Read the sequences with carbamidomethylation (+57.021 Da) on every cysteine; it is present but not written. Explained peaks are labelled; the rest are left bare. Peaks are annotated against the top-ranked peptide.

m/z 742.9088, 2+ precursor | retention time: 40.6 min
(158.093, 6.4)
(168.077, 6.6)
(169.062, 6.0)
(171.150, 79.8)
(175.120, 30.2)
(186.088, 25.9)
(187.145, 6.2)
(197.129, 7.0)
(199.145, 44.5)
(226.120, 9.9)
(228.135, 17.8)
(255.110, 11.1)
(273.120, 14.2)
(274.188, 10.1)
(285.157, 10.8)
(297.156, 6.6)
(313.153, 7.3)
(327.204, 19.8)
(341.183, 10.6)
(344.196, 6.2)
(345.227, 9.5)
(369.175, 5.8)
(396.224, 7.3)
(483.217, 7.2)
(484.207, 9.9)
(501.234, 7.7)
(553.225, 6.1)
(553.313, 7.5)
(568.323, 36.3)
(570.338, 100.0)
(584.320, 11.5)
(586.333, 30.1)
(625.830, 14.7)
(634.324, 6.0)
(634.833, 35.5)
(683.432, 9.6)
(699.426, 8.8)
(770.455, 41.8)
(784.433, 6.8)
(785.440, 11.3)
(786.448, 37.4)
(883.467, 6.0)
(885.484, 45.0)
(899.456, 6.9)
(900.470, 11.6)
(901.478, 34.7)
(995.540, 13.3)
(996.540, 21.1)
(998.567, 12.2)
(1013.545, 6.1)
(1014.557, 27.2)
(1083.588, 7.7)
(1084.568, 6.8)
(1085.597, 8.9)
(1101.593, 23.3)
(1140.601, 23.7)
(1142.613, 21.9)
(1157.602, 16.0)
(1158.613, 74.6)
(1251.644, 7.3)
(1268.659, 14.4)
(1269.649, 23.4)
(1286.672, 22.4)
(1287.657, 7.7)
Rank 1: unidentified
Precursor neutral mass: 1483.803 Da

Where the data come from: Sample source (organism): Homo sapiens. Proteolysis was carried out with trypsin. MS2 spectra: HCD, acquired on Q Exactive.